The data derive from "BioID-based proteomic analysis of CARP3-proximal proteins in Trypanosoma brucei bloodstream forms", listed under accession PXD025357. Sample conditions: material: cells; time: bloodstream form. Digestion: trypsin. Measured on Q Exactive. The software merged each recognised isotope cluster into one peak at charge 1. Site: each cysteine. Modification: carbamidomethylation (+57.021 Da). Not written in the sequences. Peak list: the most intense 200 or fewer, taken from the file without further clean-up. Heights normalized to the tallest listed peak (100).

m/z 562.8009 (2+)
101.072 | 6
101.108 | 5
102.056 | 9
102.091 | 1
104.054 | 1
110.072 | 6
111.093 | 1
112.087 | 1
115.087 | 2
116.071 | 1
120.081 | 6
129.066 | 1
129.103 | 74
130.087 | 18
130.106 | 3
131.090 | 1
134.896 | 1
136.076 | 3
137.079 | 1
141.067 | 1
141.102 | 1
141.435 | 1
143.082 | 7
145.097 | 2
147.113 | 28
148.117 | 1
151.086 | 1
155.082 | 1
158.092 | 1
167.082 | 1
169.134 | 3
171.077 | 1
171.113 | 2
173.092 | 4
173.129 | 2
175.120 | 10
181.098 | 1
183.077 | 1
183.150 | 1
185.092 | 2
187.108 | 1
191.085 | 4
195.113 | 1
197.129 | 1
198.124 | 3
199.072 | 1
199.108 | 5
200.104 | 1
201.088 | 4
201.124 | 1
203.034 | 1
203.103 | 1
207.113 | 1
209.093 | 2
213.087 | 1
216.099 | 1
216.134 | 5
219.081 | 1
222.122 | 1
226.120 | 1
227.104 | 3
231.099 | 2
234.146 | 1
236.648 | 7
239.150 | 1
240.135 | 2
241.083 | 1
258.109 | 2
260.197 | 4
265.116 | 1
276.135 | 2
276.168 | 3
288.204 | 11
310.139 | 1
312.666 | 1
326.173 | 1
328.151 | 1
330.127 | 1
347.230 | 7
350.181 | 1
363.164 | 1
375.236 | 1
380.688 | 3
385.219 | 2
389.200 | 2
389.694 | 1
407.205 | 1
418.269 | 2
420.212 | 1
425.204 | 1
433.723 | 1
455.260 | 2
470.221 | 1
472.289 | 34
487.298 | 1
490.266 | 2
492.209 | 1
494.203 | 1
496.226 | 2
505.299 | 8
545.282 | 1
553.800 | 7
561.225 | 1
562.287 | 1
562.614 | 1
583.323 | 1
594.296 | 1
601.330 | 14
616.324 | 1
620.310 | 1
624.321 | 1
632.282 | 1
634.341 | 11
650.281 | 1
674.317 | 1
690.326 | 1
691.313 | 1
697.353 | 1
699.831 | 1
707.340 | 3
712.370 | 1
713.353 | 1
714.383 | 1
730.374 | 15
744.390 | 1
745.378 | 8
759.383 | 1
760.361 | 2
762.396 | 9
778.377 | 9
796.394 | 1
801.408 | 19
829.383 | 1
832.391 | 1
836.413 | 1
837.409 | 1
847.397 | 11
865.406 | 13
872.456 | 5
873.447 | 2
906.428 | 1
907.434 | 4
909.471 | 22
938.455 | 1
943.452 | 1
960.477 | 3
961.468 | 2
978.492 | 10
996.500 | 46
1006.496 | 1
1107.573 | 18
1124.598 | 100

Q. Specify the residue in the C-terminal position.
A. Lysine [K].

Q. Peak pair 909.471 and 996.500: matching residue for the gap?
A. Gap: 87.029 | Match: serine (S) | Residue mass: 87.032

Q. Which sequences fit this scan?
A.
* KSFQESASIK: high

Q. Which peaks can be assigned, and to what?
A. 1124.598 -> precursor+, 129.103 -> y1-H2O+, 996.500 -> y9+, 147.113 -> y1+, 909.471 -> y8+, 130.087 -> y1-NH3+, 865.406 -> b8+, 847.397 -> b8-H2O+, 634.341 -> y6+, 978.492 -> b9+, 102.056 -> imm(E), 778.377 -> b7+, 762.396 -> y7+, 505.299 -> y5+, 745.378 -> y7-NH3+, 553.800 -> precursor-H2O++, 347.230 -> y3+, 101.072 -> imm(Q), 120.081 -> imm(F), 199.108 -> b2-NH3+, 216.134 -> b2+, 101.108 -> a1+, 260.197 -> y2+, 380.688 -> b7-H2O++, 130.106 -> y1-H2O+ M+1, 198.124 -> b2-H2O+, 960.477 -> b9-H2O+, 707.340 -> b6+, 961.468 -> b9-NH3+, 760.361 -> b7-H2O+, 418.269 -> y4+, 620.310 -> b5+, 744.390 -> y7-H2O+, 616.324 -> y6-H2O+, 837.409 -> a8+, 131.090 -> y1-NH3+ M+1, 389.694 -> b7++, 363.164 -> internal SFQ, 492.209 -> internal SFQE, 148.117 -> y1+ M+1

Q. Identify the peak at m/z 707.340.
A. That's b6+ at m/z 707.340, in other words the first 6 residues (KSFQES), charge 1+.

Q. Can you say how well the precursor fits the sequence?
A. Taking 562.8009 as the calculated m/z, the error equals -0.1 ppm.